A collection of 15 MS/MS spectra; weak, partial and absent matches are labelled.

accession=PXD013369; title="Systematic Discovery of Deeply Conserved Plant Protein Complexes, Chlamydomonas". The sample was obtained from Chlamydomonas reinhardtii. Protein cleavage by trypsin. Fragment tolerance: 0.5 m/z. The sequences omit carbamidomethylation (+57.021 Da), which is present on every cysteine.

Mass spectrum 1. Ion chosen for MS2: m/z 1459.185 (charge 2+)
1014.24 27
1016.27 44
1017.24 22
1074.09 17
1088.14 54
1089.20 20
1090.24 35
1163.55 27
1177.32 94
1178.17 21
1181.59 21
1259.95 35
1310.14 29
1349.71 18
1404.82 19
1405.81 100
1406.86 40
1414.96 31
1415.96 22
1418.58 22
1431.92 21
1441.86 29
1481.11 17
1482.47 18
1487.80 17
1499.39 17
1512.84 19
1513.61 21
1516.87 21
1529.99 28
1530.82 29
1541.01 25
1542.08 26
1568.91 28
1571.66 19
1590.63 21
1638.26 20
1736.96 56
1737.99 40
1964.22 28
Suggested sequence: EAGAAPCHCLNPAYPEGEYLTNLTLR
Estimated confidence: 0.60
Other possibilities: none
Assignments:
1014.24 27 unassigned
1016.27 44 unassigned
1017.24 22 unassigned
1074.09 17 unassigned
1088.14 54 unassigned
1089.20 20 unassigned
1090.24 35 unassigned
1163.55 27 b11-H2O
1177.32 94 unassigned
1178.17 21 unassigned
1181.59 21 b11
1259.95 35 y21(2+)
1310.14 29 unassigned
1349.71 18 b13
1404.82 19 unassigned
1405.81 100 y12
1406.86 40 y12 M+1
1414.96 31 unassigned
1415.96 22 unassigned
1418.58 22 unassigned
1431.92 21 unassigned
1441.86 29 unassigned
1481.11 17 unassigned
1482.47 18 unassigned
1487.80 17 unassigned
1499.39 17 unassigned
1512.84 19 b14
1513.61 21 unassigned
1516.87 21 unassigned
1529.99 28 unassigned
1530.82 29 unassigned
1541.01 25 unassigned
1542.08 26 unassigned
1568.91 28 y13
1571.66 19 unassigned
1590.63 21 unassigned
1638.26 20 unassigned
1736.96 56 y15
1737.99 40 y15 M+1
1964.22 28 y17

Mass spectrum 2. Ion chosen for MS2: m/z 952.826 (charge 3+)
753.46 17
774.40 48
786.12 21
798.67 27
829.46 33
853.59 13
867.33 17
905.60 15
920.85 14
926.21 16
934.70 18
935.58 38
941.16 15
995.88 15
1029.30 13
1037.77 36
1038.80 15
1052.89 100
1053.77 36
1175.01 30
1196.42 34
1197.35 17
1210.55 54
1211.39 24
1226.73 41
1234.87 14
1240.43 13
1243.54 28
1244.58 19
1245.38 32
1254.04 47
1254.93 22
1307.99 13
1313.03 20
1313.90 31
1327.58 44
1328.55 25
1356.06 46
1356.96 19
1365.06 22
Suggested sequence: [Acetyl]-TVEGEEISLRPLRPGGNAANPFASFGK
Estimated confidence: 0.90
Other possibilities: none
Assignments:
753.46 17 y7
774.40 48 unassigned
786.12 21 unassigned
798.67 27 unassigned
829.46 33 y24(3+)
853.59 13 unassigned
867.33 17 y8 or b16(2+)
905.60 15 unassigned
920.85 14 unassigned
926.21 16 unassigned
934.70 18 unassigned
935.58 38 unassigned
941.16 15 unassigned
995.88 15 b19(2+)
1029.30 13 y20(2+)
1037.77 36 unassigned
1038.80 15 unassigned
1052.89 100 b20(2+)
1053.77 36 unassigned
1175.01 30 b22(2+)
1196.42 34 unassigned
1197.35 17 unassigned
1210.55 54 b23(2+)
1211.39 24 unassigned
1226.73 41 unassigned
1234.87 14 unassigned
1240.43 13 unassigned
1243.54 28 y24(2+)
1244.58 19 unassigned
1245.38 32 unassigned
1254.04 47 b24(2+)
1254.93 22 unassigned
1307.99 13 y25(2+)
1313.03 20 unassigned
1313.90 31 unassigned
1327.58 44 b25(2+)
1328.55 25 unassigned
1356.06 46 b26(2+)
1356.96 19 unassigned
1365.06 22 unassigned

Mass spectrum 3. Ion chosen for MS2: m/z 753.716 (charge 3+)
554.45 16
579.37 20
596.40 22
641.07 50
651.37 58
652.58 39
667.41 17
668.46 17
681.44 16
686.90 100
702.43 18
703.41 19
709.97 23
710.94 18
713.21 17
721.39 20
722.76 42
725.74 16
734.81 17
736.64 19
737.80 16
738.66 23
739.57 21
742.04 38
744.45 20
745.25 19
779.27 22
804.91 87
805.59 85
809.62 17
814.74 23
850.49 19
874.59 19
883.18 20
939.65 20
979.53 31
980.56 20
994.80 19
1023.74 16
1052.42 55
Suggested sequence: RGPAPGDAGAEAGAGSGAAAAPARPR
Estimated confidence: 0.99
Other possibilities: none
Assignments:
554.45 16 b13(2+)
579.37 20 y5-NH3
596.40 22 y5
641.07 50 y15(2+)
651.37 58 b7
652.58 39 unassigned
667.41 17 y6
668.46 17 unassigned
681.44 16 unassigned
686.90 100 unassigned
702.43 18 unassigned
703.41 19 unassigned
709.97 23 unassigned
710.94 18 unassigned
713.21 17 unassigned
721.39 20 unassigned
722.76 42 unassigned
725.74 16 b18(2+)
734.81 17 unassigned
736.64 19 unassigned
737.80 16 unassigned
738.66 23 y7
739.57 21 unassigned
742.04 38 unassigned
744.45 20 unassigned
745.25 19 unassigned
779.27 22 b9
804.91 87 y19(2+)
805.59 85 unassigned
809.62 17 y8
814.74 23 unassigned
850.49 19 b10
874.59 19 unassigned
883.18 20 unassigned
939.65 20 y22(2+)
979.53 31 b11
980.56 20 b11 M+1
994.80 19 b24(2+)
1023.74 16 y24(2+)
1052.42 55 y25(2+)

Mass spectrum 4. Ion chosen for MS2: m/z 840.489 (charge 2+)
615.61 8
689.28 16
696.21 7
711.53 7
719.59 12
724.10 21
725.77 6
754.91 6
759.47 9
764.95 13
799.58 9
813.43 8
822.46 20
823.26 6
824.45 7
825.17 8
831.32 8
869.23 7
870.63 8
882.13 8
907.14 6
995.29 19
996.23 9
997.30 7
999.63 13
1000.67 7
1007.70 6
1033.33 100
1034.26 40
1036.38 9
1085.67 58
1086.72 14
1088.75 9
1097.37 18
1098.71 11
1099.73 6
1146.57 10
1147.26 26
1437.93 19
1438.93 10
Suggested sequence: KNPELVEALQLQGIK
Estimated confidence: 0.90
Other possibilities: none
Assignments:
615.61 8 unassigned
689.28 16 unassigned
696.21 7 unassigned
711.53 7 unassigned
719.59 12 y13(2+)
724.10 21 unassigned
725.77 6 unassigned
754.91 6 unassigned
759.47 9 unassigned
764.95 13 unassigned
799.58 9 y7
813.43 8 unassigned
822.46 20 unassigned
823.26 6 unassigned
824.45 7 unassigned
825.17 8 unassigned
831.32 8 unassigned
869.23 7 unassigned
870.63 8 y8
882.13 8 unassigned
907.14 6 unassigned
995.29 19 unassigned
996.23 9 unassigned
997.30 7 unassigned
999.63 13 y9
1000.67 7 y9 M+1
1007.70 6 unassigned
1033.33 100 unassigned
1034.26 40 unassigned
1036.38 9 unassigned
1085.67 58 unassigned
1086.72 14 unassigned
1088.75 9 unassigned
1097.37 18 unassigned
1098.71 11 y10
1099.73 6 y10 M+1
1146.57 10 unassigned
1147.26 26 unassigned
1437.93 19 y13
1438.93 10 y13 M+1

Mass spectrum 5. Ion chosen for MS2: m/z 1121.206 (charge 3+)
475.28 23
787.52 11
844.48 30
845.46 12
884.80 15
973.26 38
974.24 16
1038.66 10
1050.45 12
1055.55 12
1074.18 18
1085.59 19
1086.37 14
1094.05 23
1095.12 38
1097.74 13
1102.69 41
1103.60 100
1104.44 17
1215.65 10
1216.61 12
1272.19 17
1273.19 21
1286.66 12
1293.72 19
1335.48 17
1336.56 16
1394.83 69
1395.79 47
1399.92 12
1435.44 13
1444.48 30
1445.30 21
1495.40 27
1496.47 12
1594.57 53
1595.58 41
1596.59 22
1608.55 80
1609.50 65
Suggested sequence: AGM[Oxidation]M[Oxidation]SYFTEDGLCVPATVIALEEGNVVTQVK
Estimated confidence: 0.90
Other possibilities: none
Assignments:
475.28 23 y4
787.52 11 y7
844.48 30 y8
845.46 12 y8 M+1
884.80 15 y17(2+)
973.26 38 unassigned
974.24 16 unassigned
1038.66 10 b19(2+)
1050.45 12 b9
1055.55 12 unassigned
1074.18 18 b20(2+)
1085.59 19 y10-NH3
1086.37 14 unassigned
1094.05 23 unassigned
1095.12 38 unassigned
1097.74 13 unassigned
1102.69 41 y10
1103.60 100 unassigned
1104.44 17 unassigned
1215.65 10 y11
1216.61 12 unassigned
1272.19 17 unassigned
1273.19 21 unassigned
1286.66 12 y12
1293.72 19 unassigned
1335.48 17 b12
1336.56 16 b12 M+1
1394.83 69 b26(2+)
1395.79 47 unassigned
1399.92 12 y13
1435.44 13 unassigned
1444.48 30 b27(2+)
1445.30 21 unassigned
1495.40 27 unassigned
1496.47 12 unassigned
1594.57 53 b14
1595.58 41 b14 M+1
1596.59 22 unassigned
1608.55 80 b30(2+)
1609.50 65 unassigned

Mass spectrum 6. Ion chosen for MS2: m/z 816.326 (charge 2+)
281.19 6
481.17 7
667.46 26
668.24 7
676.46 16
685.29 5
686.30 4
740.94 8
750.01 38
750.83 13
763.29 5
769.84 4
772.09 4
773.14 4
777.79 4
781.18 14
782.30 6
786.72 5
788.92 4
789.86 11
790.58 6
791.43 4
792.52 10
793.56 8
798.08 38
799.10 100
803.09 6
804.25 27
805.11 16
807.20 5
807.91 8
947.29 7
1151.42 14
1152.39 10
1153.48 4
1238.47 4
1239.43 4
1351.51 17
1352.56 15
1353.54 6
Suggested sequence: EPSEEEDMGFSLFD
Estimated confidence: 0.90
Other possibilities: none
Assignments:
281.19 6 y2
481.17 7 y4
667.46 26 unassigned
668.24 7 unassigned
676.46 16 unassigned
685.29 5 y6
686.30 4 unassigned
740.94 8 unassigned
750.01 38 unassigned
750.83 13 unassigned
763.29 5 unassigned
769.84 4 unassigned
772.09 4 unassigned
773.14 4 unassigned
777.79 4 unassigned
781.18 14 unassigned
782.30 6 unassigned
786.72 5 unassigned
788.92 4 unassigned
789.86 11 unassigned
790.58 6 unassigned
791.43 4 unassigned
792.52 10 unassigned
793.56 8 unassigned
798.08 38 unassigned
799.10 100 unassigned
803.09 6 unassigned
804.25 27 unassigned
805.11 16 unassigned
807.20 5 unassigned
807.91 8 unassigned
947.29 7 b8
1151.42 14 b10
1152.39 10 b10 M+1
1153.48 4 unassigned
1238.47 4 b11
1239.43 4 unassigned
1351.51 17 b12
1352.56 15 b12 M+1
1353.54 6 unassigned

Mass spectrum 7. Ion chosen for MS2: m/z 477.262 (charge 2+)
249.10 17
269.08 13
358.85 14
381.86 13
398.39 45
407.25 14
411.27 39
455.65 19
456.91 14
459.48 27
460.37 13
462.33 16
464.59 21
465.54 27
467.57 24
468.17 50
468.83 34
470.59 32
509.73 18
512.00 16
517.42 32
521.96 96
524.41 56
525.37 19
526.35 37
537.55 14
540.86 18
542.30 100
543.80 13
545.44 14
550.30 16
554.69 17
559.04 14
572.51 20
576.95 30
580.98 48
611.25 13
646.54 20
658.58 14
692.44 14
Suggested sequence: SRNPSAPPK
Estimated confidence: 0.85
Other possibilities: none
Assignments:
249.10 17 unassigned
269.08 13 unassigned
358.85 14 unassigned
381.86 13 unassigned
398.39 45 unassigned
407.25 14 unassigned
411.27 39 unassigned
455.65 19 unassigned
456.91 14 unassigned
459.48 27 unassigned
460.37 13 unassigned
462.33 16 unassigned
464.59 21 unassigned
465.54 27 unassigned
467.57 24 unassigned
468.17 50 parent-H2O(2+)
468.83 34 unassigned
470.59 32 unassigned
509.73 18 unassigned
512.00 16 unassigned
517.42 32 unassigned
521.96 96 unassigned
524.41 56 unassigned
525.37 19 unassigned
526.35 37 unassigned
537.55 14 unassigned
540.86 18 unassigned
542.30 100 b5
543.80 13 unassigned
545.44 14 unassigned
550.30 16 unassigned
554.69 17 unassigned
559.04 14 unassigned
572.51 20 unassigned
576.95 30 unassigned
580.98 48 unassigned
611.25 13 unassigned
646.54 20 unassigned
658.58 14 unassigned
692.44 14 b7-H2O or y7-H2O

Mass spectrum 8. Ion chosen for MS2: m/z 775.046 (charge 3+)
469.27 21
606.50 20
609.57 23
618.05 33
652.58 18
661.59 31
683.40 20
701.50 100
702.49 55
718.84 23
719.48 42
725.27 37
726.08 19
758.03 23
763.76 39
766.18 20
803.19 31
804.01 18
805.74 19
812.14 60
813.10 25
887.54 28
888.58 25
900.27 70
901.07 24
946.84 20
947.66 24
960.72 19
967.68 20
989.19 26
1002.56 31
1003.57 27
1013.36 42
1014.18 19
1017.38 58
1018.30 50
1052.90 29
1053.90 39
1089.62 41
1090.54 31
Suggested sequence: KPDQPPVTDAGQSDWPTLGDAK
Estimated confidence: 0.90
Other possibilities: none
Assignments:
469.27 21 b4
606.50 20 unassigned
609.57 23 unassigned
618.05 33 b12(2+)
652.58 18 b13-H2O(2+)
661.59 31 b13(2+)
683.40 20 y7-H2O
701.50 100 y7
702.49 55 y7 M+1
718.84 23 b14(2+)
719.48 42 unassigned
725.27 37 unassigned
726.08 19 unassigned
758.03 23 unassigned
763.76 39 unassigned
766.18 20 unassigned
803.19 31 unassigned
804.01 18 unassigned
805.74 19 unassigned
812.14 60 b15(2+)
813.10 25 unassigned
887.54 28 y8
888.58 25 unassigned
900.27 70 unassigned
901.07 24 unassigned
946.84 20 unassigned
947.66 24 unassigned
960.72 19 unassigned
967.68 20 b18(2+)
989.19 26 unassigned
1002.56 31 y9
1003.57 27 unassigned
1013.36 42 unassigned
1014.18 19 unassigned
1017.38 58 unassigned
1018.30 50 unassigned
1052.90 29 unassigned
1053.90 39 b20(2+)
1089.62 41 y10
1090.54 31 y10 M+1

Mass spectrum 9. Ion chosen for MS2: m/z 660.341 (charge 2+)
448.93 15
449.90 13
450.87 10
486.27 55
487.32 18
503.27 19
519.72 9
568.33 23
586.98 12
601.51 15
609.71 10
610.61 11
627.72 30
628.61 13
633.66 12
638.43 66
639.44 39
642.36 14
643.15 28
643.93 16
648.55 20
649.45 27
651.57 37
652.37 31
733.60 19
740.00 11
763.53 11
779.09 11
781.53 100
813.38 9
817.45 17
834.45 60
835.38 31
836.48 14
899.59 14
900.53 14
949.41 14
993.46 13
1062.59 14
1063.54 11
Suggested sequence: TRLDAMETVAGR
Estimated confidence: 0.99
Other possibilities: none
Assignments:
448.93 15 unassigned
449.90 13 unassigned
450.87 10 unassigned
486.27 55 b4
487.32 18 b4 M+1
503.27 19 y5
519.72 9 unassigned
568.33 23 unassigned
586.98 12 unassigned
601.51 15 unassigned
609.71 10 unassigned
610.61 11 unassigned
627.72 30 unassigned
628.61 13 unassigned
633.66 12 unassigned
638.43 66 unassigned
639.44 39 unassigned
642.36 14 unassigned
643.15 28 unassigned
643.93 16 unassigned
648.55 20 unassigned
649.45 27 unassigned
651.57 37 parent-H2O(2+)
652.37 31 unassigned
733.60 19 unassigned
740.00 11 unassigned
763.53 11 y7
779.09 11 unassigned
781.53 100 unassigned
813.38 9 unassigned
817.45 17 b7
834.45 60 y8
835.38 31 y8 M+1
836.48 14 unassigned
899.59 14 unassigned
900.53 14 b8-H2O
949.41 14 y9
993.46 13 unassigned
1062.59 14 y10
1063.54 11 y10 M+1

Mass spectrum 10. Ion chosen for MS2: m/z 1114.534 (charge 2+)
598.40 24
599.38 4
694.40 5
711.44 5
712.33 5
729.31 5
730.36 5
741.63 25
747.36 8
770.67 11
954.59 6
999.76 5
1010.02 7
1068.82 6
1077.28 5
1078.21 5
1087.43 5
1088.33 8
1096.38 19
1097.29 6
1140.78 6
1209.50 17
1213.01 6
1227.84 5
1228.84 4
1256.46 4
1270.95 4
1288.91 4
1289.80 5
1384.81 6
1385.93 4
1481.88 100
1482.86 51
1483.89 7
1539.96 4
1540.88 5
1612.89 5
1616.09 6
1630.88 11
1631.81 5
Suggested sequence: ENDSTSLPPFWEQVPGTAPR
Estimated confidence: 0.90
Other possibilities: none
Assignments:
598.40 24 y6
599.38 4 y6 M+1
694.40 5 unassigned
711.44 5 unassigned
712.33 5 unassigned
729.31 5 b7-H2O
730.36 5 unassigned
741.63 25 y13(2+)
747.36 8 b7
770.67 11 unassigned
954.59 6 y9
999.76 5 unassigned
1010.02 7 unassigned
1068.82 6 unassigned
1077.28 5 unassigned
1078.21 5 unassigned
1087.43 5 unassigned
1088.33 8 unassigned
1096.38 19 unassigned
1097.29 6 unassigned
1140.78 6 y10
1209.50 17 unassigned
1213.01 6 unassigned
1227.84 5 unassigned
1228.84 4 unassigned
1256.46 4 unassigned
1270.95 4 unassigned
1288.91 4 unassigned
1289.80 5 unassigned
1384.81 6 y12
1385.93 4 y12 M+1
1481.88 100 y13
1482.86 51 y13 M+1
1483.89 7 unassigned
1539.96 4 unassigned
1540.88 5 unassigned
1612.89 5 b14-H2O
1616.09 6 unassigned
1630.88 11 b14
1631.81 5 b14 M+1

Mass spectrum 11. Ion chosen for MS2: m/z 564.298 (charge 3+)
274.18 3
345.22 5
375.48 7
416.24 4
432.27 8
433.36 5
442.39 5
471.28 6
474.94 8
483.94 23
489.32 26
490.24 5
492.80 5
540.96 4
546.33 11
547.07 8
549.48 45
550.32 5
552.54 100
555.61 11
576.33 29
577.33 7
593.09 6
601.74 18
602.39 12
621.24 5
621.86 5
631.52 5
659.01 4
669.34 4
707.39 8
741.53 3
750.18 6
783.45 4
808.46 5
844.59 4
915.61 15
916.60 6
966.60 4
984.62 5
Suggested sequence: QAVIQELTTMSGGTVR
Estimated confidence: 0.99
Other possibilities: none
Assignments:
274.18 3 y2
345.22 5 unassigned
375.48 7 unassigned
416.24 4 unassigned
432.27 8 y4
433.36 5 unassigned
442.39 5 b8(2+)
471.28 6 y5-H2O
474.94 8 unassigned
483.94 23 b9-H2O(2+)
489.32 26 y5
490.24 5 y5 M+1
492.80 5 b9(2+)
540.96 4 unassigned
546.33 11 unassigned
547.07 8 unassigned
549.48 45 b10-H2O(2+)
550.32 5 unassigned
552.54 100 unassigned
555.61 11 unassigned
576.33 29 y6
577.33 7 y6 M+1
593.09 6 unassigned
601.74 18 b11(2+)
602.39 12 unassigned
621.24 5 unassigned
621.86 5 unassigned
631.52 5 unassigned
659.01 4 b13(2+)
669.34 4 b6
707.39 8 y7
741.53 3 unassigned
750.18 6 unassigned
783.45 4 unassigned
808.46 5 y8
844.59 4 unassigned
915.61 15 unassigned
916.60 6 unassigned
966.60 4 b9-H2O
984.62 5 b9

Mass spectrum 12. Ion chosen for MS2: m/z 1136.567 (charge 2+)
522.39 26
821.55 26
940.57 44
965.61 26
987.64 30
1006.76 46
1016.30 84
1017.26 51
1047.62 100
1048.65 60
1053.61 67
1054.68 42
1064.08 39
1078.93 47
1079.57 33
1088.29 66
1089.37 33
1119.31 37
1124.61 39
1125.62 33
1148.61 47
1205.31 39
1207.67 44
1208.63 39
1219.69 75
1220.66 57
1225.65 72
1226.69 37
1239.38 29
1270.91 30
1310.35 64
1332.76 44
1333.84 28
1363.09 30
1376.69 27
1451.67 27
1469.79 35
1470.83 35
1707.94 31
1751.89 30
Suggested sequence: FINADNQHLATPEALDFIDK
Estimated confidence: 0.90
Other possibilities: none
Assignments:
522.39 26 y4
821.55 26 y7
940.57 44 b8
965.61 26 unassigned
987.64 30 unassigned
1006.76 46 y18(2+)
1016.30 84 unassigned
1017.26 51 unassigned
1047.62 100 y9
1048.65 60 y9 M+1
1053.61 67 b9
1054.68 42 b9 M+1
1064.08 39 unassigned
1078.93 47 unassigned
1079.57 33 unassigned
1088.29 66 unassigned
1089.37 33 unassigned
1119.31 37 unassigned
1124.61 39 b10
1125.62 33 b10 M+1
1148.61 47 y10
1205.31 39 unassigned
1207.67 44 b11-H2O
1208.63 39 b11-H2O M+1
1219.69 75 y11
1220.66 57 y11 M+1
1225.65 72 b11
1226.69 37 b11 M+1
1239.38 29 unassigned
1270.91 30 unassigned
1310.35 64 unassigned
1332.76 44 y12
1333.84 28 y12 M+1
1363.09 30 unassigned
1376.69 27 unassigned
1451.67 27 b13
1469.79 35 y13
1470.83 35 y13 M+1
1707.94 31 unassigned
1751.89 30 unassigned

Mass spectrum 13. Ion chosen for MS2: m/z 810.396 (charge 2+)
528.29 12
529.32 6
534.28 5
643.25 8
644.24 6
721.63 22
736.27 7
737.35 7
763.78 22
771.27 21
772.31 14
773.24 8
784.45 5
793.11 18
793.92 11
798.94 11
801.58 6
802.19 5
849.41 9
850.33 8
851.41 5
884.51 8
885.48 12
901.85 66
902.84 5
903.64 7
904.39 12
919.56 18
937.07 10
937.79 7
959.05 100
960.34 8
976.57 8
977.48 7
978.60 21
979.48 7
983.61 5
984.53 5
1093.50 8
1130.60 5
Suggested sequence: CDVYVVLGADPQQR
Estimated confidence: 0.90
Other possibilities: none
Assignments:
528.29 12 y4
529.32 6 y4 M+1
534.28 5 unassigned
643.25 8 y5
644.24 6 unassigned
721.63 22 unassigned
736.27 7 b6
737.35 7 unassigned
763.78 22 unassigned
771.27 21 y7
772.31 14 unassigned
773.24 8 unassigned
784.45 5 unassigned
793.11 18 unassigned
793.92 11 unassigned
798.94 11 unassigned
801.58 6 parent-H2O(2+)
802.19 5 unassigned
849.41 9 b7
850.33 8 unassigned
851.41 5 unassigned
884.51 8 y8
885.48 12 unassigned
901.85 66 unassigned
902.84 5 unassigned
903.64 7 unassigned
904.39 12 unassigned
919.56 18 unassigned
937.07 10 unassigned
937.79 7 unassigned
959.05 100 unassigned
960.34 8 unassigned
976.57 8 unassigned
977.48 7 unassigned
978.60 21 unassigned
979.48 7 unassigned
983.61 5 y9
984.53 5 unassigned
1093.50 8 unassigned
1130.60 5 unassigned

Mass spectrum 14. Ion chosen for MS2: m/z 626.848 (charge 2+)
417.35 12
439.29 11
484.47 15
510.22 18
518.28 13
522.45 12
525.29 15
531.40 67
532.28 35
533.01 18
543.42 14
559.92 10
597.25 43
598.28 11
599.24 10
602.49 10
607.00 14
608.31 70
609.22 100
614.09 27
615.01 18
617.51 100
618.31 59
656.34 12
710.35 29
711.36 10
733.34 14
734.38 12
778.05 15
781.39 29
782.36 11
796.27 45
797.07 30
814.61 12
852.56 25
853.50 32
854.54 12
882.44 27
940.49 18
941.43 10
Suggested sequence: LGSLTALSATYR
Estimated confidence: 0.99
Other possibilities: none
Assignments:
417.35 12 unassigned
439.29 11 y3
484.47 15 unassigned
510.22 18 y4
518.28 13 unassigned
522.45 12 unassigned
525.29 15 b6-H2O
531.40 67 unassigned
532.28 35 unassigned
533.01 18 unassigned
543.42 14 b6
559.92 10 unassigned
597.25 43 y5
598.28 11 y5 M+1
599.24 10 unassigned
602.49 10 unassigned
607.00 14 unassigned
608.31 70 unassigned
609.22 100 unassigned
614.09 27 unassigned
615.01 18 unassigned
617.51 100 parent-H2O(2+)
618.31 59 unassigned
656.34 12 b7
710.35 29 y6
711.36 10 y6 M+1
733.34 14 unassigned
734.38 12 unassigned
778.05 15 unassigned
781.39 29 y7
782.36 11 y7 M+1
796.27 45 unassigned
797.07 30 unassigned
814.61 12 unassigned
852.56 25 unassigned
853.50 32 unassigned
854.54 12 unassigned
882.44 27 y8
940.49 18 unassigned
941.43 10 unassigned

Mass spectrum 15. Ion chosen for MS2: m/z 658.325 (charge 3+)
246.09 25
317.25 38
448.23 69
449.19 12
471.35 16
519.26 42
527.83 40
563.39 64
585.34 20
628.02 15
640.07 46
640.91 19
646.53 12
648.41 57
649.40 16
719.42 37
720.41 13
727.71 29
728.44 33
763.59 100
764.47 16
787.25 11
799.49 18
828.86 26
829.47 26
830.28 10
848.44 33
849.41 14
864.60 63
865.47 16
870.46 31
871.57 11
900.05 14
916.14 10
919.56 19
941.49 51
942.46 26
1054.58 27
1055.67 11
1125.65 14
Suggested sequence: AAVEDEIAAALAEAEAMAAR
Estimated confidence: 0.99
Other possibilities: none
Assignments:
246.09 25 y2
317.25 38 y3
448.23 69 y4
449.19 12 y4 M+1
471.35 16 b10(2+)
519.26 42 y5
527.83 40 b11(2+)
563.39 64 b12(2+)
585.34 20 unassigned
628.02 15 b13(2+)
640.07 46 unassigned
640.91 19 unassigned
646.53 12 unassigned
648.41 57 y6
649.40 16 y6 M+1
719.42 37 y7
720.41 13 y7 M+1
727.71 29 b15(2+)
728.44 33 unassigned
763.59 100 b16(2+)
764.47 16 unassigned
787.25 11 unassigned
799.49 18 b8
828.86 26 b17(2+)
829.47 26 unassigned
830.28 10 unassigned
848.44 33 y8
849.41 14 y8 M+1
864.60 63 b18(2+)
865.47 16 unassigned
870.46 31 b9
871.57 11 b9 M+1
900.05 14 b19(2+)
916.14 10 y18(2+)
919.56 19 y9
941.49 51 b10
942.46 26 b10 M+1
1054.58 27 b11
1055.67 11 b11 M+1
1125.65 14 b12